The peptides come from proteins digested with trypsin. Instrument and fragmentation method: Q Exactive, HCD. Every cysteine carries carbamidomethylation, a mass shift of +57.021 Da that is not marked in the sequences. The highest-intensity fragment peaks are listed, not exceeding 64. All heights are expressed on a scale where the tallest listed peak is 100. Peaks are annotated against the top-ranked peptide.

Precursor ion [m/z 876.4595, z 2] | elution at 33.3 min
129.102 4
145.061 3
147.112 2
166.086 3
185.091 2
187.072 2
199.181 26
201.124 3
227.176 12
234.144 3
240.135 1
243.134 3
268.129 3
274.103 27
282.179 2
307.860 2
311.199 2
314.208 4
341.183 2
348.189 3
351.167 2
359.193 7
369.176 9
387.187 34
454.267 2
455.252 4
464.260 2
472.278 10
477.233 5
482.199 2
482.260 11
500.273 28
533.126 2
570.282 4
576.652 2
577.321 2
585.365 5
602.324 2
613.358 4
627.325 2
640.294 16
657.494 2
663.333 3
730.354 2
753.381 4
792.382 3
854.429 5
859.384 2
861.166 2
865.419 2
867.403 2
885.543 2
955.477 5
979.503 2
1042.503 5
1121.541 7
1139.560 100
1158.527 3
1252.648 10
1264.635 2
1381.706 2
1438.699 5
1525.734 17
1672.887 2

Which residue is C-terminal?
That is lysine (K).

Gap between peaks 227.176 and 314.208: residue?
The residue matching the gap of 87.032 is serine (S), residue mass 87.032.

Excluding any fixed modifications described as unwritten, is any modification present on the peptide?
Nope.

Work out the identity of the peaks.
y1-H2O at 129.102, int SG at 145.061, y1 at 147.112, int PS at 185.091, int GE at 187.072, a2 at 199.181, int IS at 201.124, b2 at 227.176, y2 at 234.144, int EI at 243.134, int SGE at 274.103, b3 at 314.208, y3 at 348.189, int ISGE at 387.187, a5 at 472.278, y4 at 477.233, b5-H2O at 482.260, b5 at 500.273, y10^2+ at 570.282, a6 at 585.365, b6 at 613.358, y5 at 640.294, int PSTTIY at 663.333, y6 at 753.381, y7 at 854.429, y8 at 955.477, y9 at 1042.503, y10-H2O at 1121.541, y10 at 1139.560, y11 at 1252.648, y12 at 1381.706, y13 at 1438.699, y14 at 1525.734

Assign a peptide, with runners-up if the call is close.
IISGEIPSTTIYENSK (0.99)

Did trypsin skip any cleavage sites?
It has none.